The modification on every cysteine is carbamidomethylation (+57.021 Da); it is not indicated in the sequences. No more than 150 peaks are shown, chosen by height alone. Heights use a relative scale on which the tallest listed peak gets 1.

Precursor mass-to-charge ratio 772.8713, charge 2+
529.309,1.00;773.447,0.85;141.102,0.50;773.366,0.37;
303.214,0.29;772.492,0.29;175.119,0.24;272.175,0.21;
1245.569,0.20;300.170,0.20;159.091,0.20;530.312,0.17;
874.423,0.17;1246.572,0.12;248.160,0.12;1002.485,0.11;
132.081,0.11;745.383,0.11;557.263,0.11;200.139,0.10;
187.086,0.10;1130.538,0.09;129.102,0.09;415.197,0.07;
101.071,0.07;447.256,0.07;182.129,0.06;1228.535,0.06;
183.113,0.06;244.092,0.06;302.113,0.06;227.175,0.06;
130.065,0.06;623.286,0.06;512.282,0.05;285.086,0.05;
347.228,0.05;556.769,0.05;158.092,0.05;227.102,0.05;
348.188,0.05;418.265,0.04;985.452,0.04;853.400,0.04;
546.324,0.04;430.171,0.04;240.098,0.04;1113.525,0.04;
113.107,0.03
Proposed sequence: LWDQQETDPEKR (confidence 99%)
Mods: none; Molecular formula: C66H101N19O24; Intensity explained: 55%; Backbone bonds with an ion: 8 of 11; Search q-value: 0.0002; Organism: Synechococcus elongatus; Residues the ladder does not order: L1-W2, T7-D8, P9-E10
Explained peaks: 175.119 is y1; 303.214 is y2; 529.309 is y4; 745.383 is y6; 874.423 is y7; 1002.485 is y8; 1130.538 is y9; 1245.569 is y10; 623.286 is y10 2+; 300.170 is b2; 415.197 is b3; 158.092 is y1-NH3; 512.282 is y4-NH3; 985.452 is y8-NH3; 1113.525 is y9-NH3; 556.769 is y9-H2O 2+; 557.263 is y9-NH3 2+; 1228.535 is y10-NH3; 272.175 is a2; 227.102 is internal-PE; 244.092 is internal-DQ; 302.113 is internal-WD; 430.171 is internal-WDQ; 101.071 is immonium Q; 159.091 is immonium W; 530.312 is y4 isotope; 1246.572 is y10 isotope

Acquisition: Biological source: Synechococcus elongatus PCC 7942 = FACHB-805. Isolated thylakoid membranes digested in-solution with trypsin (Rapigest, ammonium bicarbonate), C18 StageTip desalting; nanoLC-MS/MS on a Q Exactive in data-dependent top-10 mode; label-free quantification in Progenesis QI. Experimental condition: strain: PCC 7942; material: isolated thylakoid membranes; genotype: wild type; medium: BG11; treatment: growth light (40 µmol photons m-2 s-1); time: 14 days. Digestion protease: trypsin. Acquisition was done on Q Exactive.